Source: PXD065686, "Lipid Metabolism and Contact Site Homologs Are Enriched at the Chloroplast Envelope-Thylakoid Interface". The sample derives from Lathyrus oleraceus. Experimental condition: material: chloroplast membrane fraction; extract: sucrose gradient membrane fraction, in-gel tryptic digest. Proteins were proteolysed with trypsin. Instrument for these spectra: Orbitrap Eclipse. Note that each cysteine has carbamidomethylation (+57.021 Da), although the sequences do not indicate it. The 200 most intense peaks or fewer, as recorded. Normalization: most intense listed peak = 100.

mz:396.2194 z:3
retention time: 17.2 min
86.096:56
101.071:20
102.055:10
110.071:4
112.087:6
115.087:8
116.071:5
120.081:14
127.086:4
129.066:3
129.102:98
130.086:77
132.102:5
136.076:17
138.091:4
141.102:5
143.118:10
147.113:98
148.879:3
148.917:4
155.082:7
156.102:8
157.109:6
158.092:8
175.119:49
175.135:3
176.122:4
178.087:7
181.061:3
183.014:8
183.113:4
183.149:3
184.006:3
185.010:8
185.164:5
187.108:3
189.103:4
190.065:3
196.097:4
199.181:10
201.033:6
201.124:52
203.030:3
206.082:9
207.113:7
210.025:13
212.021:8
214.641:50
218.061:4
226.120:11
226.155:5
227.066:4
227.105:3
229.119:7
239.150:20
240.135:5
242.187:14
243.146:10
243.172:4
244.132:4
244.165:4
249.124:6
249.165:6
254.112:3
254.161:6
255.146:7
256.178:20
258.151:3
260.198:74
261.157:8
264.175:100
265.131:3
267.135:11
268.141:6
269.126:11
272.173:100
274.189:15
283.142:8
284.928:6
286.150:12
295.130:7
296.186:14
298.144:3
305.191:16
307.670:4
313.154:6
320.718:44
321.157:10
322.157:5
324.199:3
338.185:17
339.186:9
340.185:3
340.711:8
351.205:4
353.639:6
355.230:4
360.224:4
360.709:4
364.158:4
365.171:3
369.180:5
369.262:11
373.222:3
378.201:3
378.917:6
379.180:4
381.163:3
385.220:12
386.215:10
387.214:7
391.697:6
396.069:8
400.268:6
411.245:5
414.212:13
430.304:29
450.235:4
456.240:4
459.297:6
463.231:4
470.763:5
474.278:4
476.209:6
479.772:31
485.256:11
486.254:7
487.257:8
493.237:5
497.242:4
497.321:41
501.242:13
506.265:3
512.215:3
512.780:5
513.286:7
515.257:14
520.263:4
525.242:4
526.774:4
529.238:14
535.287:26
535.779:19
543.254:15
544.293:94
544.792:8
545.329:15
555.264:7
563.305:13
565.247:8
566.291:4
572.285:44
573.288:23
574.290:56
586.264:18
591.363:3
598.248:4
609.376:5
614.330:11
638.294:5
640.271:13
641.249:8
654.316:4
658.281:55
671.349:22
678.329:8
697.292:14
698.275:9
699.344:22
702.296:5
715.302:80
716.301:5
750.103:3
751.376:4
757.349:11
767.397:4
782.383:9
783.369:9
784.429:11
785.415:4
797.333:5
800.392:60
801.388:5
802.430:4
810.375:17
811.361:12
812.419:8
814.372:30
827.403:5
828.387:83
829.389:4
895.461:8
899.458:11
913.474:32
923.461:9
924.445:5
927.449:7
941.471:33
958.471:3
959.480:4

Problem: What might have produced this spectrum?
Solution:
#1 VERQEDGILK | 99%

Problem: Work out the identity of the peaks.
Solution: 86.096 imm L/I, 101.071 imm Q, 102.055 imm E, 112.087 imm R-NH3, 129.102 y1-H2O, 130.086 y1-NH3, 147.113 y1, 201.124 a2, 229.119 b2, 242.187 y2-H2O, 243.172 y2-NH3, 260.198 y2, 313.154 b5-NH3++, 379.180 b6++, 385.220 b3, 414.212 internal-ERQ, 430.304 y4, 470.763 y8-H2O++, 479.772 y8++, 529.238 internal-RQED, 535.287 y9-H2O++, 535.779 y9-NH3++, 543.254 internal-ERQE, 544.293 y9++, 544.792 y9++ M+1, 545.329 y5, 757.349 b6, 784.429 y7-H2O, 802.430 y7, 814.372 b7, 899.458 a8, 927.449 b8

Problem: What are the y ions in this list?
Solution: y1, y2, y4, y5, y7, y8 and y9.

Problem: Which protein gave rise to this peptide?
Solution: Large ribosomal subunit protein uL6c (KIW84_012907, A0A9D5GXB0, Pisum sativum), residues 109 to 118.

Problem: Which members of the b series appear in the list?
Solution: b2, b3, b6, b7 and b8.